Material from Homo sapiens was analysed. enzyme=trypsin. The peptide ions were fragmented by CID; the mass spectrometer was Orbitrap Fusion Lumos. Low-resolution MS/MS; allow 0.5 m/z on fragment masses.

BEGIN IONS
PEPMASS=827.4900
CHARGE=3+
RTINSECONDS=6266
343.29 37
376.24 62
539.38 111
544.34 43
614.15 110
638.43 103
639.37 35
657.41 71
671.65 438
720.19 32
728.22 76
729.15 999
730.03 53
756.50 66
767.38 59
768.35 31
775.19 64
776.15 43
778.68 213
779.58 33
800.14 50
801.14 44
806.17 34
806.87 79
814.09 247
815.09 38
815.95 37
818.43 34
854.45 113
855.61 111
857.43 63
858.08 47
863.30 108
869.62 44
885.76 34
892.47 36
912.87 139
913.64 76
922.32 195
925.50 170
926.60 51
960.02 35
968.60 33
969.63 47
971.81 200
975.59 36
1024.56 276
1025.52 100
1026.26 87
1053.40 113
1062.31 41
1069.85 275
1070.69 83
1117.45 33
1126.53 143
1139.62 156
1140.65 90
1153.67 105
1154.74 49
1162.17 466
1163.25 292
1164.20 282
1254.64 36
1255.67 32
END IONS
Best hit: (+229.16)-ISNIVIK(+229.16)DDVASEVYK(+229.16)
Match probability: 0.99
Chemical formula: C104[13C]12H193N22[15N]3O33
Calculated mass: 2479.4506 Da
Backbone bonds with an ion: 15 of 15
Order taken from the database: none
Fragment ions: 343.29 -> b1; 376.24 -> y1; 539.38 -> y2; 544.34 -> b3; 614.15 -> b7++; 638.43 -> y3; 657.41 -> b4; 671.65 -> b8++; 729.15 -> b9++; 756.50 -> b5; 767.38 -> y4; 768.35 -> y4 M+1; 778.68 -> b10++; 814.09 -> b11++; 854.45 -> y5; 857.43 -> b12++; 863.30 -> y11++; 869.62 -> b6; 922.32 -> b13++; 925.50 -> y6; 926.60 -> y6 M+1; 971.81 -> b14++; 1024.56 -> y7; 1025.52 -> y7 M+1; 1026.26 -> y14++; 1053.40 -> b15++; 1069.85 -> y15++; 1139.62 -> y8; 1140.65 -> y8 M+1; 1254.64 -> y9; 1255.67 -> y9 M+1